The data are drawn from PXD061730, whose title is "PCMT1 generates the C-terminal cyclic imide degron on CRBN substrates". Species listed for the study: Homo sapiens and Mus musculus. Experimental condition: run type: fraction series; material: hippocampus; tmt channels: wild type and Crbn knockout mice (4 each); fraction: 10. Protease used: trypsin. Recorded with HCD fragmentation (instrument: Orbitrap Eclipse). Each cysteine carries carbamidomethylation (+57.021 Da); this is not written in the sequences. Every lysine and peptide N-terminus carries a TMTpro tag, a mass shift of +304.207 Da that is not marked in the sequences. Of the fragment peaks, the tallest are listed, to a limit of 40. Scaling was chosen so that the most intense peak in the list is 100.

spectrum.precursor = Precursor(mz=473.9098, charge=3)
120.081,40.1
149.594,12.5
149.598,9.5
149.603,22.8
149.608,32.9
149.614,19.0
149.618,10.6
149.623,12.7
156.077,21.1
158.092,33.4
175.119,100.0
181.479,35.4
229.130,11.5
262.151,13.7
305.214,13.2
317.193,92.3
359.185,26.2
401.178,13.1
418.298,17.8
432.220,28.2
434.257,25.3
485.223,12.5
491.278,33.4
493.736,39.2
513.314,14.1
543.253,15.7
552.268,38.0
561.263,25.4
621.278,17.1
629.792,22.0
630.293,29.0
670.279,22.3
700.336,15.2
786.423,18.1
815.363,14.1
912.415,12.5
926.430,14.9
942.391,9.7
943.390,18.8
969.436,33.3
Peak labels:
175.119 y1
317.193 y3
432.220 y4
561.263 y5
359.185 y6²⁺
493.736 y9²⁺
434.257 b1
491.278 b2
552.268 b7²⁺
158.092 y1-NH3
229.130 y2-NH3
543.253 y5-H2O
700.336 y6-NH3
815.363 y7-NH3
912.415 y8-NH3
969.436 y9-NH3
485.223 y9-NH3²⁺
401.178 internal DRE
305.214 whole tag
Proposed peptide: EGPDREDAAR [confident]
Bonds covered: 7 of 9; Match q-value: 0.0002; Protein: Rho GTPase-activating protein 31 (Arhgap31, A6X8Z5); Residues: 789-798; Measured neutral mass: 1418.708 Da; Order taken from the database: P3-D4